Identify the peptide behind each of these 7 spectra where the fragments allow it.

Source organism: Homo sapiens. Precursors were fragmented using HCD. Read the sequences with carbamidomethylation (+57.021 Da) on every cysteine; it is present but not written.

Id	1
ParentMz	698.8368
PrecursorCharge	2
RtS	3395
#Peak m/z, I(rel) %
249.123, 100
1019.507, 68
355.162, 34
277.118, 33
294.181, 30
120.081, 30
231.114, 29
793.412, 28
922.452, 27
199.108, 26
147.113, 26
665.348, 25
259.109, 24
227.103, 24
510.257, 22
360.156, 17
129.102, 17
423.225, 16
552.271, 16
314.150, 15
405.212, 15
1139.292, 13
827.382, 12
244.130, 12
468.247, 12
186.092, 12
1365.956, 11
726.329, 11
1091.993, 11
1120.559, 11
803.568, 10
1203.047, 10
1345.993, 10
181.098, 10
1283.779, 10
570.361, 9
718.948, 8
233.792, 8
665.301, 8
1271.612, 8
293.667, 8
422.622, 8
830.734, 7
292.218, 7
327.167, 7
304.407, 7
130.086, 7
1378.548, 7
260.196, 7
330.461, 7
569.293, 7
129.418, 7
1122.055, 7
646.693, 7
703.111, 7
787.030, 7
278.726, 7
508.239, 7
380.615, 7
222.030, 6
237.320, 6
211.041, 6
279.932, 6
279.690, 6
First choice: EFTPEQIEEFK
Estimated probability: 99%
Monoisotopic mass: 1395.6558 Da; Observed mass: 1395.659 Da; Stretches of unproven order: E1-F2
Explained peaks: a2 (249.12), y8 (1019.51), internal PEQ (355.16), b2 (277.12), y2 (294.18), Imm-F (120.08), y6 (793.41), y7 (922.45), internal TP (199.11), y1 (147.11), y5 (665.35), b2-H2O (259.11), internal PE (227.10), y8 2+ (510.26), b3-H2O (360.16), y1-H2O (129.10), y3 (423.23), y4 (552.27), y3-H2O (405.21), internal PEQI (468.25), internal PEQIEE (726.33), y9 (1120.56), internal TP-H2O (181.10), y1-NH3 (130.09)

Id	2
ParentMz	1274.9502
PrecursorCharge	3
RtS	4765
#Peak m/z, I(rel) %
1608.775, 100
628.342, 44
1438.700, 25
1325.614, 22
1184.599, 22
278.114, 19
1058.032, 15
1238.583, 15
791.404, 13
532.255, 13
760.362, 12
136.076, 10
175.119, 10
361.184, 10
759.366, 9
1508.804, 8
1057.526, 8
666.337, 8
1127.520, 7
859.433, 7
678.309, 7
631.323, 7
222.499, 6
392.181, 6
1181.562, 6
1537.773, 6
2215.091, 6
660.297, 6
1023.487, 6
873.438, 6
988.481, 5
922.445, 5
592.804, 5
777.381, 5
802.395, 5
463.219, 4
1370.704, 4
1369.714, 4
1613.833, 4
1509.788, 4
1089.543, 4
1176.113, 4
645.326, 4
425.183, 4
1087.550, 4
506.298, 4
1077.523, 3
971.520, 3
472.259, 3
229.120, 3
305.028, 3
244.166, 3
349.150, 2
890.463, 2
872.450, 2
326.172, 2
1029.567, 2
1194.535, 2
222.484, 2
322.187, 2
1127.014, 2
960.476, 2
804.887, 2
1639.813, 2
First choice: FN[Deamidated]SIMKCDVDIRKDLYANTVLSGGTTMYPGIADR
Estimated probability: 75%
Lower-ranked matches: FNSIMKCDVDIRKDLYAN[Deamidated]TVLSGGTTMYPGIADR (confidence 10%); something unlisted (confidence 15%)
The site of the modification is ambiguous.
Observed mass: 3821.829 Da
Explained peaks (first sequence): b13 (1608.78), y6 (628.34), y14 (1438.70), y13 (1325.61), y12 (1238.58), y7 (791.40), Imm-Y (136.08), y1 (175.12), y3 (361.18), internal DLY (392.18), y11 (1181.56), y15 (1537.77), y21 (2215.09), y9 (1023.49), y8 (922.45), b4 (463.22), internal DI (229.12), internal YAN (349.15)

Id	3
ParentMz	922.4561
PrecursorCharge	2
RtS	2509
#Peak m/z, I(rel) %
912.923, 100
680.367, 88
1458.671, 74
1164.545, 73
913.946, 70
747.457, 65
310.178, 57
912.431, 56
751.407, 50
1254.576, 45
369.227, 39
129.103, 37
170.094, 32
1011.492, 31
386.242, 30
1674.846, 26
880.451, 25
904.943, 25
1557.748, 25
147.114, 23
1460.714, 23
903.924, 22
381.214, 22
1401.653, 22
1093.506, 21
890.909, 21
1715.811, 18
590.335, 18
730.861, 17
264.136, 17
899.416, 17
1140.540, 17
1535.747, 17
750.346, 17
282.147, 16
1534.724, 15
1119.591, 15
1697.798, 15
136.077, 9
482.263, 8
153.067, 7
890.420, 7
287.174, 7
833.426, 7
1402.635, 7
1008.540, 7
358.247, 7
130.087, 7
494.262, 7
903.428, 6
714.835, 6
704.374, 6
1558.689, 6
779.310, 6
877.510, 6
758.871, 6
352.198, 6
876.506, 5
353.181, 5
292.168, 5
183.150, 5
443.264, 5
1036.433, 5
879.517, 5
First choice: KSAVGFNEMEAPTTAYK
Estimated probability: 99%
Monoisotopic mass: 1842.8822 Da; Observed mass: 1842.898 Da; Stretches of unproven order: S2-A3, P12-T13
Explained peaks: y6 (680.37), y13 (1458.67), b11 (1164.55), prec-NH3 2+ (913.95), y2 (310.18), y7 (751.41), y11 (1254.58), y1-H2O (129.10), y9 (1011.49), b4 (386.24), y8 (880.45), y14 (1557.75), y1 (147.11), y3 (381.21), y12 (1401.65), b10 (1093.51), y16 (1715.81), b6 (590.34), y10 (1140.54), b15 (1534.72), b16 (1697.80), Imm-Y (136.08), y4 (482.26), b3 (287.17), b8 (833.43), a4 (358.25), y1-NH3 (130.09), b7 (704.37), b15-H2O 2+ (758.87), y2-H2O (292.17), b5 (443.26)

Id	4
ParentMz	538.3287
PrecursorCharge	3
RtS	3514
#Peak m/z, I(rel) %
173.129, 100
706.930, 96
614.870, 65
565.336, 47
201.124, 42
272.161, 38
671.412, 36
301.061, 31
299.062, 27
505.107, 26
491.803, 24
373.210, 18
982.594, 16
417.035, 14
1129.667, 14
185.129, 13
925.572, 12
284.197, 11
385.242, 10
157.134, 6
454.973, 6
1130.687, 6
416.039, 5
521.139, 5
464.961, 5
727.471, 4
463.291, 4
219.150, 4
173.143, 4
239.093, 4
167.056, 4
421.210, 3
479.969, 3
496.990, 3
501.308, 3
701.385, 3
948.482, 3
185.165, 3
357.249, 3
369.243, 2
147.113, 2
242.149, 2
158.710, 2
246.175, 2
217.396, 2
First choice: SIAIVFGPTLLKPEK
Estimated probability: 99%
Monoisotopic mass: 1611.9600 Da; Observed mass: 1611.964 Da; Stretches of unproven order: S1-I2, P8-T9, P13-E14
Explained peaks: a2 (173.13), y13 2+ (706.93), y11 2+ (614.87), y10 2+ (565.34), b2 (201.12), b3 (272.16), y12 2+ (671.41), y9 2+ (491.80), y3 (373.21), y9 (982.59), y10 (1129.67), internal IA (185.13), y8 (925.57), internal AIV (284.20), b4 (385.24), internal IA-CO (157.13), y6 (727.47), y8 2+ (463.29), y4 (501.31), a4 (357.25), y1 (147.11), y4-H2O 2+ (242.15)

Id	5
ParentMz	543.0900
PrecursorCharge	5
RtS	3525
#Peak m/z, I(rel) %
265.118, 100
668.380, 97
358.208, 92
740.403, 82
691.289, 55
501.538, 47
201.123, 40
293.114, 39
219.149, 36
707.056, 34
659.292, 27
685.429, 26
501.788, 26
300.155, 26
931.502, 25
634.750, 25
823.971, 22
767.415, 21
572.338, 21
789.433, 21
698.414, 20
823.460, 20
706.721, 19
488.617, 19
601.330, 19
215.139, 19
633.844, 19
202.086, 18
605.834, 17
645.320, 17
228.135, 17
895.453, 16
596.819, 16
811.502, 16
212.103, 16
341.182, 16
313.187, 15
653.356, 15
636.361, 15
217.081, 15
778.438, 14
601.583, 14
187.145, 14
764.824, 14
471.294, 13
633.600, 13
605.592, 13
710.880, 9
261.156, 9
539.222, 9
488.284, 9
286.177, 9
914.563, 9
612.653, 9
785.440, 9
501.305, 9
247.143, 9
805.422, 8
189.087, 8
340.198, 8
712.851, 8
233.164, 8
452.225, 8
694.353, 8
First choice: YESLTDPSKLDSGKELHINLIPNK
Estimated probability: 90%
Monoisotopic mass: 2710.4178 Da; Observed mass: 2710.414 Da; Stretches of unproven order: Y1-E2, S3-L4, P7-L10, S12-H17, N19-L20, N23-K24
Explained peaks: a2 (265.12), y18 3+ (668.38), y3 (358.21), y20 3+ (740.40), b6-H2O (691.29), internal SL (201.12), b2 (293.11), y19 3+ isotope (707.06), y14 2+ (789.43), y6 (698.41), y19 3+ (706.72), internal LT (215.14), internal IN (228.14), y7 (811.50), internal PN (212.10), y3-NH3 (341.18), internal PSK (313.19), internal ES (217.08), internal LT-CO (187.15), y4 (471.29), y2 (261.16), y13 3+ (488.28), internal ES-CO (189.09), y3-H2O (340.20)

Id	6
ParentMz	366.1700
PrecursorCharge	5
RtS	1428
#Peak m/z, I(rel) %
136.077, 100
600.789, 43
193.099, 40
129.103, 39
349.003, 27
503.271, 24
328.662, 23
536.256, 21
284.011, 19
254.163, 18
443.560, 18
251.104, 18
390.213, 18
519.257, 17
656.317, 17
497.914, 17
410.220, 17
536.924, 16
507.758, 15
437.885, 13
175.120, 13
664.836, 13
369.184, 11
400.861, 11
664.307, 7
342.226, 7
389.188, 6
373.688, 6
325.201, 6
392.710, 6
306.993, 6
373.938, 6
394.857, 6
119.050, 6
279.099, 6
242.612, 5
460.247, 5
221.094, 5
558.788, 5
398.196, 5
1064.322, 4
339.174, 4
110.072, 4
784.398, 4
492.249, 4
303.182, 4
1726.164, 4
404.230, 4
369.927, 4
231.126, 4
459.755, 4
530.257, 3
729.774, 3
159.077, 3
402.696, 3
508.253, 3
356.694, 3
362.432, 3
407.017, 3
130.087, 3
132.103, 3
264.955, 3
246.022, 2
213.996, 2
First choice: GYDYKGETEKHESQR
Estimated probability: 90%
Monoisotopic mass: 1825.8231 Da; Observed mass: 1825.814 Da; Stretches of unproven order: G1-Y2, G6-E7, T8-E9
Explained peaks: Imm-Y (136.08), y10 2+ (600.79), a2 (193.10), y5 2+ (328.66), y13 3+ (536.26), y11 3+ (443.56), internal YD-CO (251.10), y3 (390.21), y4 (519.26), y5 (656.32), y12 3+ (497.91), y8 2+ (507.76), y1 (175.12), y11 2+ (664.84), y10 3+ (400.86), y6 2+ (392.71), internal YD (279.10), b2 (221.09), Imm-H (110.07), y2 (303.18)

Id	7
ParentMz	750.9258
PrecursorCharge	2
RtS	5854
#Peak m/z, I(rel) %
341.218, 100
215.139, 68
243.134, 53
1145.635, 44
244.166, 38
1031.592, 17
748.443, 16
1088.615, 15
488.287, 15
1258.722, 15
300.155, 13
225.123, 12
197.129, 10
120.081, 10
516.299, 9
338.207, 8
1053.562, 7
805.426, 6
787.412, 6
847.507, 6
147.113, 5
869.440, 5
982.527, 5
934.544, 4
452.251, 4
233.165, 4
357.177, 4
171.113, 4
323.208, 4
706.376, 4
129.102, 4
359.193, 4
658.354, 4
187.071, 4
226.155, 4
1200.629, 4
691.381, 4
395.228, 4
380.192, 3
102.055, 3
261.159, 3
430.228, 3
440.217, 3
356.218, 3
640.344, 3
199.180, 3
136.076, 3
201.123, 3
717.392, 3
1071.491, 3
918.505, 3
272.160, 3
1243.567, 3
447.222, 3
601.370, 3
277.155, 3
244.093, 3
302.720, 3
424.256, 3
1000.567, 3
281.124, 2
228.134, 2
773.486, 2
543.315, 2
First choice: ELLGGPSVFLFPPK
Estimated probability: 99%
Monoisotopic mass: 1499.8388 Da; Observed mass: 1499.837 Da; Stretches of unproven order: E1-L2
Explained peaks: y3 (341.22), a2 (215.14), b2 (243.13), y11 (1145.64), y2 (244.17), y9 (1031.59), y6 (748.44), y10 (1088.62), y4 (488.29), y12 (1258.72), b2-H2O (225.12), Imm-F (120.08), y9 2+ (516.30), b3-H2O (338.21), y7 (847.51), y1 (147.11), y8 (934.54), b5-H2O (452.25), internal FL-CO (233.17), internal LG (171.11), y3-H2O (323.21), y1-H2O (129.10), y2-H2O (226.16), internal PSVFLF (691.38), b4-H2O (395.23), a1 (102.06), internal FL (261.16), b3 (356.22), y5 (601.37), y7 2+ (424.26), internal LGG (228.13)